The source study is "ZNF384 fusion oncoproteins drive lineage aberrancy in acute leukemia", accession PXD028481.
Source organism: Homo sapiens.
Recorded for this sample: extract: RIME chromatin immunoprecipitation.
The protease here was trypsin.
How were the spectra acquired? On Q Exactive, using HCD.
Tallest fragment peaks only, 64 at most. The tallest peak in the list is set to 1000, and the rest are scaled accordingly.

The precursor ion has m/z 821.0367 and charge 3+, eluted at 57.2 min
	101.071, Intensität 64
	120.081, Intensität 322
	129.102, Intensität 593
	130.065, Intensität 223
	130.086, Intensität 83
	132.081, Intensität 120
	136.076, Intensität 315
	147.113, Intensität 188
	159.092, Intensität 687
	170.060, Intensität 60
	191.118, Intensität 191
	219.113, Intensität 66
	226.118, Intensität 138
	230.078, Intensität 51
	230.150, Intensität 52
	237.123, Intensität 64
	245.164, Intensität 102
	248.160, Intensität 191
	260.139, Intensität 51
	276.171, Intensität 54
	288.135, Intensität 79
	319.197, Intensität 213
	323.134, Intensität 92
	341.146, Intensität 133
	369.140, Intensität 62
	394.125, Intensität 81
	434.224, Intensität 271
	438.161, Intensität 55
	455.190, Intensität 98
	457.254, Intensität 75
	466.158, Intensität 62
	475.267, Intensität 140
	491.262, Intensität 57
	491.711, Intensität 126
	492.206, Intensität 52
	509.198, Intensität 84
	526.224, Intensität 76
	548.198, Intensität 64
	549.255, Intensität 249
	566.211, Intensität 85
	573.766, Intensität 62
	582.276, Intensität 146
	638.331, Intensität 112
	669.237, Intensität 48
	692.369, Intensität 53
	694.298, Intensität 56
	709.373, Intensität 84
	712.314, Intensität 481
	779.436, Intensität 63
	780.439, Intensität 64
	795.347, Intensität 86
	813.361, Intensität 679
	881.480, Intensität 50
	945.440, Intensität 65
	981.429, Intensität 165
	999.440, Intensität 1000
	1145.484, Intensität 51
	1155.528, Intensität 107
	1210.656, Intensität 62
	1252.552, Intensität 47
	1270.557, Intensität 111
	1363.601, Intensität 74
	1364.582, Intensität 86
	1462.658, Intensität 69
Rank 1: AFKQYANDN(-nh3)GVDGVWTYDDATK [35%]; or AFKQYAN(-nh3)DNGVDGVWTYDDATK [35%]
Fragment ions, taking the likeliest candidate: imm. Q 101.071 | imm. F 120.081 | y1-H2O 129.102 | y1-NH3 130.086 | imm. Y 136.076 | y1 147.113 | imm. W 159.092 | a2 191.118 | b2 219.113 | internal-ND 230.078 | y2-H2O 230.150 | y2 248.160 | internal-WT-CO 260.139 | internal-FK 276.171 | internal-WT 288.135 | y3 319.197 | internal-DN(-nh3)GV 369.140 | internal-YDD 394.125 | y4 434.224 | b4-H2O 457.254 | b4 475.267 | internal-KQYA 491.262 | y8-NH3++ 491.711 | y5 549.255 | b5 638.331 | y6-H2O 694.298 | b6 709.373 | y6 712.314 | y7-H2O 795.347 | y7 813.361 | y8-H2O 981.429 | y8 999.440 | y10 1155.528 | y11-H2O 1252.552 | y11 1270.557 | b13 1363.601 | b14 1462.658